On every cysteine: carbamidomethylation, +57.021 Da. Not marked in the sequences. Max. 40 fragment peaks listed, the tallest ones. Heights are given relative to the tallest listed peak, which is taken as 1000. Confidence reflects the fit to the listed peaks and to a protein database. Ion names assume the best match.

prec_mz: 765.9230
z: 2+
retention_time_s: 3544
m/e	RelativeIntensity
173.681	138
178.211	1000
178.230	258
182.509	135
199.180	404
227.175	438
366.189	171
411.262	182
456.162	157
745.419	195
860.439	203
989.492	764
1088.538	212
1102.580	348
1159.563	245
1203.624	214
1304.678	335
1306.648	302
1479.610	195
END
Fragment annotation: 745.419 y5 | 860.439 y6 | 989.492 y7 | 1102.580 y8 | 1203.624 y9 | 1304.678 y10 | 227.175 b2 | 411.262 b4-18 | 199.180 a2
Suggested sequence: ILTTIEDLDQK(+114.04)K (85%) / ILTTIEDLDQKK(+114.04) (15%)
Same sequence; the site is what is uncertain.
Mods: a diglycine remnant of ubiquitin on K11
Monoisotopic mass: 1529.8301 Da
Precursor error: +0.9 ppm
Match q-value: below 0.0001
Taxon: Homo sapiens
Order taken from the database: L8-K12

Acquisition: The sample was prepared from Homo sapiens. Experimental condition: strain: HEK293T; material: cells; genotype: mysterin ATPase mutant (K2426A/K2775A) overexpression; extract: K-ε-GG ubiquitin remnant peptide enrichment. Protease: trypsin. Mass spectrometer Orbitrap Fusion Lumos, fragmentation HCD.